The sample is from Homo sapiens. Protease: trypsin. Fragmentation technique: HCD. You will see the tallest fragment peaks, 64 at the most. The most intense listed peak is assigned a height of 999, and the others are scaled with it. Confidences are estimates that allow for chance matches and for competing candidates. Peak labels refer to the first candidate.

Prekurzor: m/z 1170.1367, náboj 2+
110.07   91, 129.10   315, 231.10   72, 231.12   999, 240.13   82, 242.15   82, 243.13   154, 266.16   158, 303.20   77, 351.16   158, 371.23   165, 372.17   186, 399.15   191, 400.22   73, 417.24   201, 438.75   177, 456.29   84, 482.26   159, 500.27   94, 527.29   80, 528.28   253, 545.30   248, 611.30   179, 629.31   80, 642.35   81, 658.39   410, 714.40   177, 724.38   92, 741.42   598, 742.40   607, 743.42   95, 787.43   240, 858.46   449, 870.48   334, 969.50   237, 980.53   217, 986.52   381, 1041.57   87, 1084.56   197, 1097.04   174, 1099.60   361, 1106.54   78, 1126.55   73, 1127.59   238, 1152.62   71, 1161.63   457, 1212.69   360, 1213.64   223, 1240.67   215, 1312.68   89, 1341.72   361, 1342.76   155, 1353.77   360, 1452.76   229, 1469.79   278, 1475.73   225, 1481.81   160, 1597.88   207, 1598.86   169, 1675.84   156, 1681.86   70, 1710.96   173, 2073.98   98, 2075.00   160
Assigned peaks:
- y1-H2O, 129.10
- b2-H2O, 240.13
- internal IQ, 242.15
- internal EI, 243.13
- y3, 303.20
- b3, 371.23
- internal EIE, 372.17
- y4-NH3, 400.22
- y4, 417.24
- b4-H2O, 482.26
- b4, 500.27
- y5-NH3, 528.28
- y5, 545.30
- b5-H2O, 611.30
- b5, 629.31
- y6, 658.39
- a6, 714.40
- b6-H2O, 724.38
- b6, 742.40
- y7, 787.43
- y8, 858.46
- b7, 870.48
- y9-NH3, 969.50
- b8-H2O, 980.53
- y9, 986.52
- y18(2+), 1041.57
- y10, 1099.60
- b9, 1127.59
- parent-NH3(2+), 1161.63
- y11, 1212.69
- b10, 1240.67
- y12, 1341.72
- b11, 1353.77
- y13-NH3, 1452.76
- y13, 1469.79
- b12, 1481.81
- y14, 1597.88
- y15, 1710.96
Candidates, best first:
1. KEIEELKQELIQAEIQNGVK (0.99)
Modified residues: none; Error: -6.6 ppm; Matched intensity: 66%; Source protein: Aminoacyl tRNA synthase complex-interacting multifunctional protein 1 (AIMP1, Q12904); Location: 57-76; Species: Homo sapiens; Measured neutral mass: 2338.259 Da
Apparently also in the isolation window: KHPDADSLYVEEVDVGEIAPR (2+, m/z 1170.07): b2 266.16, y4 456.29, y6 642.35, y7 741.42, y10 1084.56, b10 1126.55, y13 1475.73, y15 1675.84, y19 2073.98